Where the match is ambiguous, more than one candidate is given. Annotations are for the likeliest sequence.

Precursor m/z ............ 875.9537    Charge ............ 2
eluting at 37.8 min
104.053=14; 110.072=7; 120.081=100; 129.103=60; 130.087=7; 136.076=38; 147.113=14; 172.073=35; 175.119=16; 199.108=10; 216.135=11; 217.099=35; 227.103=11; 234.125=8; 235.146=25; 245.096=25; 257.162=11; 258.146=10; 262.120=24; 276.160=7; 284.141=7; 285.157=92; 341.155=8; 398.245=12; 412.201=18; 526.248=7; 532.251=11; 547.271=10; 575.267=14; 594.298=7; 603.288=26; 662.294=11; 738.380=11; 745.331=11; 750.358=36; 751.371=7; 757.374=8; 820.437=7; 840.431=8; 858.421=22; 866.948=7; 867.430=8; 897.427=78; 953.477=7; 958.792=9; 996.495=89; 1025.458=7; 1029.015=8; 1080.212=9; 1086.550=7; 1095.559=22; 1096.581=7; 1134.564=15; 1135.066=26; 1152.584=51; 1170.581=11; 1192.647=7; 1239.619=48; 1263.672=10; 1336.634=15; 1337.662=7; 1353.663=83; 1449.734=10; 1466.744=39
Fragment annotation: 120.081 immonium F, 172.073 b2, 175.119 y1, 257.162 a3, 285.157 b3, 398.245 b4, 532.251 y4, 603.288 y5, 738.380 b8-NH3, 750.358 y6, 866.948 precursor-H2O^2, 867.430 precursor-NH3^2, 897.427 y7, 996.495 y8, 1095.559 y9, 1134.564 y10-H2O, 1152.584 y10, 1239.619 y11, 1336.634 y12-NH3, 1353.663 y12, 1466.744 y13
Top hit: NGLLNSGVVFFANNER (99%)
Chemical formula: C77H119N23O24; Calculated monoisotopic mass: 1749.8798 Da; Precursor mass error: +7.4 ppm; Matched intensity: 58%; Bond coverage: 12 of 15; Species: Nitratidesulfovibrio vulgaris; Observed mass: 1749.893 Da

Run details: Species in the dataset: Nitratidesulfovibrio vulgaris str. Hildenborough and Methanococcus maripaludis S2. Protease used: trypsin. Note that the data were acquired on Orbitrap Exploris 480 with HCD fragmentation.